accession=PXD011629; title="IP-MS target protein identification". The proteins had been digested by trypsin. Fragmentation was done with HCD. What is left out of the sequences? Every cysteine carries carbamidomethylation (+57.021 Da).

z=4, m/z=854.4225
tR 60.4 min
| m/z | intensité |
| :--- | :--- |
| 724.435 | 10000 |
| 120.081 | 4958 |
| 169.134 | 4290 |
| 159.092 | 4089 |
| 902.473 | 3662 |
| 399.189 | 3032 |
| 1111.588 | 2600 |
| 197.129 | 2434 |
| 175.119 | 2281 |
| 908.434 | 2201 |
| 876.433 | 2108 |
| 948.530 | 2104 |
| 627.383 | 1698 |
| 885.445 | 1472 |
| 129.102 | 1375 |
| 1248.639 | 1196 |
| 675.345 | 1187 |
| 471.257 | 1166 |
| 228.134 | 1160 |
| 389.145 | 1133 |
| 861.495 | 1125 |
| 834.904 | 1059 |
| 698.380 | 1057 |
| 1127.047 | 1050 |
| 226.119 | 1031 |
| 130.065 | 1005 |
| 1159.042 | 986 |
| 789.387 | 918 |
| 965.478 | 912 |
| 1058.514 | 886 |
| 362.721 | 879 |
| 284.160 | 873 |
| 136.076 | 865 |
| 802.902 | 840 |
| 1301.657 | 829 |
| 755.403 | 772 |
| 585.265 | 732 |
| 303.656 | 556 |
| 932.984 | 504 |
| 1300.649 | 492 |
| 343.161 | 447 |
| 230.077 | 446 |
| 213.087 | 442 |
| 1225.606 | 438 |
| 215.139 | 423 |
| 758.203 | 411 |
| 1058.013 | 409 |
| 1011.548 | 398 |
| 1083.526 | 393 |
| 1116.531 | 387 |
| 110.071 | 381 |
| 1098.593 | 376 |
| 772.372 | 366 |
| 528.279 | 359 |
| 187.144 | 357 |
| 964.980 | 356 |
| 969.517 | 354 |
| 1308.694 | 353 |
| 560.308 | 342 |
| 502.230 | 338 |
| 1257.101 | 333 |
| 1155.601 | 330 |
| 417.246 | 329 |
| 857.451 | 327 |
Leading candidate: LNKDNLGFPVSDWLFSM(ox)WHYSHPPLLER, almost certain, 99%
Formula: C160H228N40O42S | Share of listed intensity explained: 83% | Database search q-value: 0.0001 | Observed mass: 3413.661 Da | Residues the ladder does not order: L1-N2, K3-D4, N5-L6, P9-V10, S11-D12, S16-W18, P24-L25, L26-E27
Identified fragments:
* 724.435 = y6
* 120.081 = immonium F
* 169.134 = internal PV-CO
* 159.092 = immonium W
* 902.473 = b8
* 399.189 = internal PVSD
* 1111.588 = y9
* 197.129 = internal PV
* 175.119 = y1
* 908.434 = y14 2+
* 876.433 = y14-CH4SO 2+
* 948.530 = y8
* 627.383 = y5
* 885.445 = b8-NH3
* 1248.639 = y10
* 471.257 = b4
* 228.134 = b2
* 389.145 = internal SDW
* 861.495 = y7
* 834.904 = y13 2+
* 698.380 = b6
* 1127.047 = y18-CH4SO 2+
* 1159.042 = y18 2+
* 1058.514 = y16 2+ 13C
* 362.721 = y6 2+
* 284.160 = internal PVS
* 136.076 = immonium Y
* 802.902 = y13-CH4SO 2+
* 755.403 = b7
* 585.265 = internal PVSDW
* 932.984 = y15-CH4SO 2+
* 1300.649 = b12
* 343.161 = internal DNL
* 230.077 = internal DN
* 1058.013 = y16 2+
* 110.071 = immonium H
* 1098.593 = b10
* 964.980 = y15 2+
* 502.230 = internal SDWL
* 1257.101 = y20 2+
* 417.246 = y3